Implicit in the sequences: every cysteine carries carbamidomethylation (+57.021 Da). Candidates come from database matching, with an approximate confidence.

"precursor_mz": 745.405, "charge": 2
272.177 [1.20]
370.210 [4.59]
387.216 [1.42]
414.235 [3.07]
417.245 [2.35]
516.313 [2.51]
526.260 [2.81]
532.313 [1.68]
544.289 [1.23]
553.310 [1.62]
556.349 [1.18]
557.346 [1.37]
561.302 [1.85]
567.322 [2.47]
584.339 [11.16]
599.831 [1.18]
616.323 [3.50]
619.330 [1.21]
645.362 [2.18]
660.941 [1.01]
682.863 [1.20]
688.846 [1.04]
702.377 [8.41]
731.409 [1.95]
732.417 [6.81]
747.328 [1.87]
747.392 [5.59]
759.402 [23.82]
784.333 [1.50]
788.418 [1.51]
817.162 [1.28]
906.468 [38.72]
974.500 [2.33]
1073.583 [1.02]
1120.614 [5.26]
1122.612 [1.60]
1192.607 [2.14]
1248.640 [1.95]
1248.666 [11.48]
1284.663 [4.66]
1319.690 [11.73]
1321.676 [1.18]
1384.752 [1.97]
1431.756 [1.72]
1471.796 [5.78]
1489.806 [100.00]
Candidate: AVAQK(+86.04)FGGEVELR
Confidence: probable
Monoisotopic mass: 1488.7936 Da | Matched intensity: 81% | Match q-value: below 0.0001 | From protein: Ribose-5-phosphate isomerase (Rpia, P47968) | Location: 221-233 | Organism: Mus musculus | Precursor neutral mass: 1488.795 Da | Residues whose order the peaks leave open: A1-V2, E11-R13
Peak annotations: 1489.81 precursor | 906.47 y8 | 759.40 y7 | 1319.69 y11 | 1248.67 y10 | 584.34 b5 | 702.38 y6 | 1120.61 y9 | 370.21 b4 | 616.32 y10-NH3²⁺ | 414.24 int AQK(+86.04) | 516.31 y4 | 567.32 b5-NH3 | 417.25 y3 | 974.50 b9 | 645.36 y5 | 731.41 b6 | 561.30 int AQK(+86.04)F | 788.42 b7 | 556.35 a5 | 1073.58 b10

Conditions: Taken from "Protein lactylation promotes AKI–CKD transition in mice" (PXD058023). The sample is from Mus musculus. Sample conditions: material: kidney. Protein cleavage by trypsin. Instrument: timsTOF Pro. Fragments with a clear isotope pattern were recalculated as singly charged ions.